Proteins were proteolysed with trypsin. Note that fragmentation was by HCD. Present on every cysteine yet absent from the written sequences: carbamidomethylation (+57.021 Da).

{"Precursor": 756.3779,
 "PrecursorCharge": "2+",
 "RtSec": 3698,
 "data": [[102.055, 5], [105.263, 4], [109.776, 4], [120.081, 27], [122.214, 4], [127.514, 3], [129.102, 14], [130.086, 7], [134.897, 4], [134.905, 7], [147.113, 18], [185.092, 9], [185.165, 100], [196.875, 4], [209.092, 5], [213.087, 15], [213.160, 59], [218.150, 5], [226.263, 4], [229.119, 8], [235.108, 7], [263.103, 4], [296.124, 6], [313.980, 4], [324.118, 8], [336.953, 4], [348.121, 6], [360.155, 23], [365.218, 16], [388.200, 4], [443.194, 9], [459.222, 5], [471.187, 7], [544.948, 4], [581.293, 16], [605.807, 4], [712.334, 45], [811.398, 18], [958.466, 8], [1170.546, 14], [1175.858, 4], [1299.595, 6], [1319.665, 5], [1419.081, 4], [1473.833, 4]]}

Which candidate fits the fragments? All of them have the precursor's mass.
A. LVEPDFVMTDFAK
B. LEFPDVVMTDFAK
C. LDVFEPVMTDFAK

The answer is A, LVEPDFVMTDFAK.

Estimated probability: 99%
Fragment assignments: 185.17 -> a2; 213.16 -> b2; 712.33 -> y6; 120.08 -> Imm-F; 360.16 -> internal PDF; 147.11 -> y1; 811.40 -> y7; 581.29 -> y5; 365.22 -> y3; 213.09 -> internal PD; 129.10 -> y1-H2O; 1170.55 -> y10; 185.09 -> internal PD-CO; 229.12 -> internal VE; 958.47 -> y8; 235.11 -> internal DF-CO; 130.09 -> y1-NH3; 348.12 -> internal MTD; 1299.60 -> y11; 459.22 -> internal PDFV; 218.15 -> y2; 102.06 -> Imm-E; 263.10 -> internal DF